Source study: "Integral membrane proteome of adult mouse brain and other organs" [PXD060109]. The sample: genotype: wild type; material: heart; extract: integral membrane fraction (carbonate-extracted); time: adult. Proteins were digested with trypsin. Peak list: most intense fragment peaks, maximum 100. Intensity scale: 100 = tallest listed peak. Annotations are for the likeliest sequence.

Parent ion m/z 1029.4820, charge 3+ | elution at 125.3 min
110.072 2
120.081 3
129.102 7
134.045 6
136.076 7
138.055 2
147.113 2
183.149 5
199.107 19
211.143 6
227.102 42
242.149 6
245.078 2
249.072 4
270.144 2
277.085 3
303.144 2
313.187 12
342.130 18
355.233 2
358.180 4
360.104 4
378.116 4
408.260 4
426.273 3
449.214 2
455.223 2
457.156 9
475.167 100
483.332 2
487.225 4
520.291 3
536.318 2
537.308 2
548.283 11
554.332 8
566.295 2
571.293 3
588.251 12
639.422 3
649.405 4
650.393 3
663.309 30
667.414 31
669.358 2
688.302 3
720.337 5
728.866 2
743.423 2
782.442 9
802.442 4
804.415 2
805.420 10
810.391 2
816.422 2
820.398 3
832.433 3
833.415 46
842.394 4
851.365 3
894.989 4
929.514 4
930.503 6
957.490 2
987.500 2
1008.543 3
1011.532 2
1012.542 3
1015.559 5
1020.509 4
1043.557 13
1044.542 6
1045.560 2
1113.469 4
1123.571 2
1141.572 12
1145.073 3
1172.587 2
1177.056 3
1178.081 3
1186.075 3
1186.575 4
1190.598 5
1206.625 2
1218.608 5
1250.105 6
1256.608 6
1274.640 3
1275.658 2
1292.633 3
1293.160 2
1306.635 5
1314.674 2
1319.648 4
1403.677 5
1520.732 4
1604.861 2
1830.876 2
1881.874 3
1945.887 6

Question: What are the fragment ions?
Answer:
mz,ion
120.081,F immonium
134.045,y1
136.076,Y immonium
183.149,internal-LP-CO
199.107,internal-PE-CO
211.143,internal-LP
227.102,internal-PE
242.149,internal-IQ
245.078,internal-ED
249.072,y2
277.085,internal-M[Oxidation]E
303.144,b2-NH3
313.187,internal-PSK
342.130,internal-PED
355.233,internal-IQL
358.180,internal-PIM[Oxidation]
360.104,y3-H2O
378.116,y3
426.273,internal-PSKI
449.214,b3
457.156,y4-H2O
475.167,y4
483.332,internal-KIQL
487.225,internal-PIM[Oxidation]E
520.291,a4
548.283,b4
554.332,internal-PSKIQ
571.293,y10^2+
588.251,y5
663.309,b5
667.414,internal-PSKIQL
688.302,internal-PIM[Oxidation]ESN
720.337,b6
805.420,a7
833.415,b7
842.394,b14^2+
957.490,y8
1015.559,a9
1043.557,b9
1123.571,y10-H2O
1141.572,y10
1172.587,b10-H2O
1177.056,b20-H2O^2+
1186.075,b20^2+
1186.575,b20^2+ isotope
1190.598,b10
1250.105,b21^2+
1256.608,y11
1306.635,b22^2+
1319.648,b11
1403.677,y12
1520.732,b13
1881.874,b16-CH4SO
1945.887,b16

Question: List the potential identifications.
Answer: YREVN[Deamidated]GLPIM[Oxidation]ESNYFDPSKIQLPEDD
Conf.: 99%